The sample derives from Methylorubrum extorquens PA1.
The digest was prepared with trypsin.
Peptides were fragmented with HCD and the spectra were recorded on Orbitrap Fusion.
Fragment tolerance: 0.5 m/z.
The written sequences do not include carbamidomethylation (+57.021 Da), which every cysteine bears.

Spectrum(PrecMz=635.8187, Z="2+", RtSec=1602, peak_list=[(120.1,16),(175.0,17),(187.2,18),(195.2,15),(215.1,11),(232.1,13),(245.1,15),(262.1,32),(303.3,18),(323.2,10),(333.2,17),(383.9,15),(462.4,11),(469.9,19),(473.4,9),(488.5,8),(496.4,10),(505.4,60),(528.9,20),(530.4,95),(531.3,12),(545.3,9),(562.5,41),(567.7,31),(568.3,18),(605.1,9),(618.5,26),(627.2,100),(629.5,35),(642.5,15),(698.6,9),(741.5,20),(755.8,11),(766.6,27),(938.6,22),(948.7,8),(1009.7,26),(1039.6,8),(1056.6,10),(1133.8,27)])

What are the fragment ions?
175.0 = y(1) +R, 232.1 = y(2) +G, 303.3 = y(3) +A, 473.4 = y(5) +AV, 530.4 = y(6) +G, 629.5 = y(7) +V, 766.6 = y(8) +H, 383.9 = y(8)++, 938.6 = y(10) +GD, 469.9 = y(10)++, 1009.7 = y(11) +A, 562.5 = y(12)++ +N, 262.1 = b(2) +FN, 333.2 = b(3) +A, 505.4 = b(5) +GD, 642.5 = b(6) +H, 741.5 = b(7) +V, 1039.6 = b(11), 245.1 = b(2)-NH3, 627.2 = precursor-H2O++, 531.3 = y(6) iso1

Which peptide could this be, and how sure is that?
FNAGDHVGAVAGR (0.99)

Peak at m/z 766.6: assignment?
The peak at m/z 766.6 is y(8): the last 8 residues (HVGAVAGR), charge 1+.